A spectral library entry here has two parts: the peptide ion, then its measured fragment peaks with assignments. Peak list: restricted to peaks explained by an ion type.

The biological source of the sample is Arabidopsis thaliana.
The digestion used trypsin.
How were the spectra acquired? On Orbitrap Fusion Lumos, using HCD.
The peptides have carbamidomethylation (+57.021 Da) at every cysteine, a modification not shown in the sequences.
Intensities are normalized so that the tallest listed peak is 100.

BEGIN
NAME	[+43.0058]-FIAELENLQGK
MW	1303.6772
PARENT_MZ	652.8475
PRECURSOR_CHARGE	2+
# mz,RA (%),Ion
120.081,93,F immonium
129.102,72,y1-H2O
147.113,23,y1
163.087,49,a1
191.081,100,b1
204.135,38,y2
304.166,89,b2
314.174,20,internal-IAE
332.195,24,y3
375.203,43,b3
504.247,24,b4
559.323,21,y5
688.364,37,y6
801.449,47,y7
930.489,48,y8
1001.525,88,y9
END
Match probability: 90%

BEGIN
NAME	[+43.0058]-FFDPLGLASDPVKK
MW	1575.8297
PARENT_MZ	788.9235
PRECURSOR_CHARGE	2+
# mz,RA (%),Ion
147.113,10,y1
163.087,61,a1
169.134,7,internal-PV-CO
183.149,33,internal-PL-CO
185.092,4,internal-DP-CO
191.082,68,b1
197.129,10,internal-PV
211.144,20,internal-PL
213.087,7,internal-DP
235.108,8,internal-FD-CO
242.150,4,internal-GLA
257.198,5,y2-H2O
263.103,6,internal-FD
268.166,27,internal-PLG
275.208,22,y2
325.224,18,internal-PVK
326.172,6,internal-DPL
338.150,17,b2
360.157,5,internal-FDP
381.251,9,internal-PLGL
383.193,9,internal-DPLG
452.287,9,internal-PLGLA
453.177,15,b3
453.319,4,y4-H2O
471.330,93,y4
550.231,15,b4
562.838,53,y11 2+
586.357,10,y5
620.349,9,y12 2+
673.387,20,y6
720.338,6,b6
744.425,46,y7
857.510,16,y8
914.531,87,y9
1027.614,25,y10
1124.666,100,y11
1239.690,25,y12
1386.759,7,y13
END
Match probability: 90%

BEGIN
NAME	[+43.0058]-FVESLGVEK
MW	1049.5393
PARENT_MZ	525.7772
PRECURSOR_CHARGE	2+
# mz,RA (%),Ion
102.055,3,E immonium
120.081,44,F immonium
129.102,7,y1-H2O
130.086,2,y1-NH3
147.113,6,y1
157.097,2,internal-GV
163.087,61,a1
191.082,71,b1
201.124,4,internal-SL
229.119,7,internal-VE
258.145,9,y2-H2O
262.156,2,a2
276.156,13,y2
290.151,16,b2
298.140,3,internal-VES-H2O
316.151,2,internal-VES
357.213,1,y3-H2O
375.224,4,y3
387.189,3,internal-ESLG
419.192,3,b3
430.741,2,y8 2+
432.246,22,y4
488.214,3,b4-H2O
506.225,1,b4
545.329,12,y5
632.362,42,y6
743.393,18,y7-H2O
761.404,100,y7
842.462,2,y8-H2O
860.472,49,y8
END
Match probability: 85%